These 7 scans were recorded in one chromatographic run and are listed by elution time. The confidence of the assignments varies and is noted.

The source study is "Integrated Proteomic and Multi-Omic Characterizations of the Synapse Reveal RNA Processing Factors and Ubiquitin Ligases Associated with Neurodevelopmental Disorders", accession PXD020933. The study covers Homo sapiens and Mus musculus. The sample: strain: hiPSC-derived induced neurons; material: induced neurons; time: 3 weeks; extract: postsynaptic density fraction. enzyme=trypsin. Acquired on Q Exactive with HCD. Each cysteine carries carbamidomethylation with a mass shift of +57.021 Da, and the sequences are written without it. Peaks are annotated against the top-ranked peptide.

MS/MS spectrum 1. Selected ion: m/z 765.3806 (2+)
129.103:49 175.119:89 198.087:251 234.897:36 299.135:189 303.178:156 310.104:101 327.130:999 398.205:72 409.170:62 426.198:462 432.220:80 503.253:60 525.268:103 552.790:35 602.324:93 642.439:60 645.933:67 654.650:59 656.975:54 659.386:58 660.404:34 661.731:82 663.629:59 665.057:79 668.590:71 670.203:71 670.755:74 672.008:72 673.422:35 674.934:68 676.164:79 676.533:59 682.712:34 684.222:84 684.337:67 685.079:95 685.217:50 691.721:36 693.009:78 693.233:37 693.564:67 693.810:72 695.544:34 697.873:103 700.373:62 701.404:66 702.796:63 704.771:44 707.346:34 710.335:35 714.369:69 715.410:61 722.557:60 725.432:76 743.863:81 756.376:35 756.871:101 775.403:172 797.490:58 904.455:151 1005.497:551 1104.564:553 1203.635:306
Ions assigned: y1 175.119, y2 303.178, y3 432.220, y6 775.403, y7 904.455, y8 1005.497, y8^2 503.253, y9 1104.564, y9^2 552.790, y10 1203.635, y10^2 602.324, b2 198.087, b3 327.130, b4 426.198, b5 525.268, b3-17 310.104, b4-17 409.170, a3 299.135, a4 398.205, p-18^2 756.376, p-17^2 756.871
Possible sequences:
1. [Delta:H(2)C(2)]-NGEVVTESQKEQR	fairly high
PTMs: an acetaldehyde adduct on the N-terminus | Bond coverage: 9 of 12 | Protein match: Peripherin (PRPH, P41219)

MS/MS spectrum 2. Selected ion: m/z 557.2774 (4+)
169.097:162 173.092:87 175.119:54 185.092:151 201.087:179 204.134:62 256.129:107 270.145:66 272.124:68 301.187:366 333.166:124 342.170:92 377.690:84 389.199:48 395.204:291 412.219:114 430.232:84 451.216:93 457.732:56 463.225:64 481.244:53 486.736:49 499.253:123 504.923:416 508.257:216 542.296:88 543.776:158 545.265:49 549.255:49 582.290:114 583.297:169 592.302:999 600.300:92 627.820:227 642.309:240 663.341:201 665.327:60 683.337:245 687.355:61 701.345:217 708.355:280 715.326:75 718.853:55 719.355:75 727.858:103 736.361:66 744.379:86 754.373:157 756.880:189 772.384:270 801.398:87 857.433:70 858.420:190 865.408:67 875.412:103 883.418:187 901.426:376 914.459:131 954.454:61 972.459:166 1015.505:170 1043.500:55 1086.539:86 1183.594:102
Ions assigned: y2 204.134, y3 301.187, y4 430.232, y6 642.309, y8 857.433, y9 914.459, y9^2 457.732, y10 1015.505, y10^2 508.257, y11 1086.539, y11^2 543.776, y12 1183.594, y12^2 592.302, y12^3 395.204, y13^2 627.820, y14^2 663.341, y15^2 727.858, b5 499.253, b6 600.300, b7 701.345, b8 772.384, b9 901.426, b9^2 451.216, b10 972.459, b10^2 486.736, b11 1043.500, y4-18 412.219, y12-18^2 583.297, y15-18^2 718.853, b5-18 481.244, b6-18 582.290, b7-18 683.337, b7-18^2 342.170, b8-18 754.373, b8-18^2 377.690, b9-18 883.418, b10-18 954.454, int. AP 169.097, int. TA 173.092, int. AE 201.087, int. PAT 270.145, int. AEA 272.124, int. PATGSK 542.296, y15-18^2+i 719.355
Possible sequences:
1. [Delta:H(2)C(2)]-KGEGTTTAEAAPATGSKPDEPGK	low

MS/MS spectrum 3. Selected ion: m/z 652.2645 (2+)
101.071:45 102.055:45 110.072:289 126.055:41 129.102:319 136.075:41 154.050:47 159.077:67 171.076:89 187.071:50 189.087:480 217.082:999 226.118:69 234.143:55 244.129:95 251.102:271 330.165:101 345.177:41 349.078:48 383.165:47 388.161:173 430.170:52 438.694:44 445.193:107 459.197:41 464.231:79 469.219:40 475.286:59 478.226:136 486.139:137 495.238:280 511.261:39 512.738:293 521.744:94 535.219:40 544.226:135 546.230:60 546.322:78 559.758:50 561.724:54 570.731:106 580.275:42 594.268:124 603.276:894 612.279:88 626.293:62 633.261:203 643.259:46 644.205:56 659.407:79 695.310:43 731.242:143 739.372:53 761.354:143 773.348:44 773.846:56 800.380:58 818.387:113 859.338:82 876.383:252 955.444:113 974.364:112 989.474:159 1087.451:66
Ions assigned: y2 349.078, y3 486.139, y5 644.205, y6 731.242, y7 859.338, y7^2 430.170, y8 974.364, y9 1087.451, y9^2 544.226, b2 217.082, b3 330.165, b4 445.193, b8 818.387, b9 955.444, b9^2 478.226, b10^2 561.724, y2-98 251.102, y3-98 388.161, y4-98 459.197, y5-98 546.230, y6-98 633.261, y7-98 761.354, y8-98 876.383, y8-98^2 438.694, y9-98 989.474, y9-98^2 495.238, y9-18^2 535.219, y10-98^2 559.758, b8-18 800.380, b9-18^2 469.219, b10-98^2 512.738, a2 189.087, p-98^2 603.276, p-18^2 643.259, int. SA 159.077, int. DK 244.129, int. SSAH 383.165, imm(E) 102.055, imm(H) 110.072, imm(Y) 136.075
Possible sequences:
1. SELDKSSAHS[Phospho]Y	high
PTMs: phosphorylation on S10 | Bond coverage: 8 of 10 | Protein match: Peripherin (PRPH, P41219)

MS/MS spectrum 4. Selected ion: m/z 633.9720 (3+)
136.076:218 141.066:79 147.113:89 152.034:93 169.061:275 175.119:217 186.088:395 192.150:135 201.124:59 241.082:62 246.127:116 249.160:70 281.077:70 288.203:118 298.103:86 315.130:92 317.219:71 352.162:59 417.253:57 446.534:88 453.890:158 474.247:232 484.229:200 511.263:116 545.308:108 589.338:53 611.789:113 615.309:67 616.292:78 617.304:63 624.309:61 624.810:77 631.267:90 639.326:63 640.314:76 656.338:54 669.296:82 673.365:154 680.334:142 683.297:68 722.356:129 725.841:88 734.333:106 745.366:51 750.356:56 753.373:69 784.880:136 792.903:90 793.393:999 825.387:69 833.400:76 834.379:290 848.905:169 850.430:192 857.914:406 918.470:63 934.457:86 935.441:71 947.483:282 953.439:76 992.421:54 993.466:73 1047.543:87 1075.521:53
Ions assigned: y1 175.119, y2 288.203, y4 545.308, y6 834.379, y8 1075.521, y13^2 793.393, y14^2 857.914, b2 186.088, b3 315.130, b6 639.326, b8 825.387, b9 953.439, y5-18 656.338, y13-17^2 784.880, y14-18^2 848.905, b2-17 169.061, b3-17 298.103, b9-18 935.441, b12-18^2 669.296, int. PARAD 511.263
Possible sequences:
1. GQEPARADQLCQ[Deamidated]QELR	low
2. GQEPARADQ[Deamidated]LCQQELR	very low
Localization is not certain.

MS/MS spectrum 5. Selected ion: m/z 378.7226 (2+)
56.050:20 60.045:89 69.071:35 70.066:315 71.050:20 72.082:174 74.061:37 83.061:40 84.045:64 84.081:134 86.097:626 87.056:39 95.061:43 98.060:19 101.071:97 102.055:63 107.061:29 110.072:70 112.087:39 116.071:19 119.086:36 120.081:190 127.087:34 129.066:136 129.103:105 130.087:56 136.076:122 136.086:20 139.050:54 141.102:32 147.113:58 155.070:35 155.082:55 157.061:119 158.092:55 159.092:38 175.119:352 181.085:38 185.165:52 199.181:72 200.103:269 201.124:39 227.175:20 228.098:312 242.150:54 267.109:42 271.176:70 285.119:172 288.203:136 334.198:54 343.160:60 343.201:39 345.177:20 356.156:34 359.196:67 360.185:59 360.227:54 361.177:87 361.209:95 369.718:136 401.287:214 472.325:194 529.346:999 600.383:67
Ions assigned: y1 175.119, y2 288.203, y3 401.287, y4 472.325, y5 529.346, y6 600.383, b2 157.061, b3 228.098, b4 285.119, b5 356.156, y1-17 158.092, y2-17 271.176, b2-18 139.050, b4-18 267.109, a2 129.066, a3 200.103, p-18^2 369.718, int. LL-28 199.181, int. LL 227.175, int. GAL 242.150, imm(L/I) 86.097, imm(R-17) 112.087
Possible sequences:
1. [Formyl]-AGAGALLR	fairly high
PTMs: formylation on the N-terminus | Bond coverage: 6 of 7 | Protein match: Peripherin (PRPH, P41219)

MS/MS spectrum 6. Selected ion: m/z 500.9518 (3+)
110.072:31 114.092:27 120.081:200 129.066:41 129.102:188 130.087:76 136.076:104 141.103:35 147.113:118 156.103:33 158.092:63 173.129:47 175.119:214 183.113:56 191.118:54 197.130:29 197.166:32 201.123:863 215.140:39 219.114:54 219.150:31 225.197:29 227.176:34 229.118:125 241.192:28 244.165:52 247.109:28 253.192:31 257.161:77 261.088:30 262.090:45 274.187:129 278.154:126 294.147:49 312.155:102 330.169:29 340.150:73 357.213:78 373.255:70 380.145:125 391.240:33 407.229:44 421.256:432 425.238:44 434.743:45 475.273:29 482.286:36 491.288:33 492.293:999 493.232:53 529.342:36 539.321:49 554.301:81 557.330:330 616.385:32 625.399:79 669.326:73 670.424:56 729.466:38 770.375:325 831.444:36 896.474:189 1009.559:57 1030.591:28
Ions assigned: y1 175.119, y2 274.187, y3 421.256, y4 492.293, y7 831.444, b3 357.213, b5 557.330, b8 896.474, b9 1009.559, y1-17 158.092, y2-17 257.161, b5-18 539.321, int. SL-28 173.129, int. SL-18 183.113, int. AF-28 191.118, int. SL 201.123, int. AF 219.114, int. LL 227.176, int. VE 229.118, int. ESL-18 312.155, int. ESL 330.169, int. LD[Dehydrated]E 340.150, imm(F) 120.081
Possible sequences:
1. KVESLLD[Dehydrated]ELAFVR	low
2. KVESLLDE[Dehydrated]LAFVR	very low
Localization is not certain.

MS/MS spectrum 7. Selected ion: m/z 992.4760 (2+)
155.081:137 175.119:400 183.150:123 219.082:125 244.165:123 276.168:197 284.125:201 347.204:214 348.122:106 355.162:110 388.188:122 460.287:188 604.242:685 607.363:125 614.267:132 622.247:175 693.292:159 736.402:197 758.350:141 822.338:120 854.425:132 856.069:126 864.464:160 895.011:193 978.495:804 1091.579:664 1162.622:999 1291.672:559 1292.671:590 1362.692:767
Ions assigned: y1 175.119, y2 276.168, y3 347.204, y4 460.287, y5 607.363, y6 736.402, y7 864.464, y8 978.495, y9 1091.579, y10 1162.622, y11 1291.672, y12 1362.692, b5 622.247, b6 693.292, b7 822.338, b5-18 604.242, int. SM 219.082, y11+i 1292.671
Possible sequences:
1. [Formyl]-LDFSMAEALNQEFLATR	medium
2. LDFS[Formyl]MAEALNQEFLATR	very low
Localization is not certain.